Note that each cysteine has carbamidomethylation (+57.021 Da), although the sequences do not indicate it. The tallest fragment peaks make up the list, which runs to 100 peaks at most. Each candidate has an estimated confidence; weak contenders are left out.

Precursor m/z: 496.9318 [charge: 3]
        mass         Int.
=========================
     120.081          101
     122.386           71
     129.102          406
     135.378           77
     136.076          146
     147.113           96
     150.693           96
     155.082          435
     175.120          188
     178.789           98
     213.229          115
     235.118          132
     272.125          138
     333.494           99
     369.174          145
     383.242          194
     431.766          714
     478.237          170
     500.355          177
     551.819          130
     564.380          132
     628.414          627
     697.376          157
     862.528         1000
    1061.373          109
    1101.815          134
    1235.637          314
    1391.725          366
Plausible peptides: {"PGVDEEPHQVLLR": "99%"}
PTMs: none
Chemical formula: C65H105N19O21
Monoisotopic mass: 1487.7732 Da
Error: +0.2 ppm
Explained intensity: 67%
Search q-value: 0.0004
Measured neutral mass: 1487.774 Da
Peak labels:
  155.082 b2
  175.120 y1
  235.118 internal-PH
  272.125 internal-GVD
  369.174 b4
  383.242 y6++
  431.766 y7++
  500.355 y4
  628.414 y5
  862.528 y7
  1235.637 y10
  1391.725 y12

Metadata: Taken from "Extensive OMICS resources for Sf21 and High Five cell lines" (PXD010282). Species in the dataset: Spodoptera frugiperda and Trichoplusia ni. Sample conditions: strain: High Five; material: cells; extract: tryptic peptides, high pH reversed-phase prefractionated; method: MaxQuant Andromeda peak list, HCD FTMS. The enzyme used for digestion was trypsin. Fragment m/z values are singly charged equivalents where a charge could be assigned, and as recorded otherwise.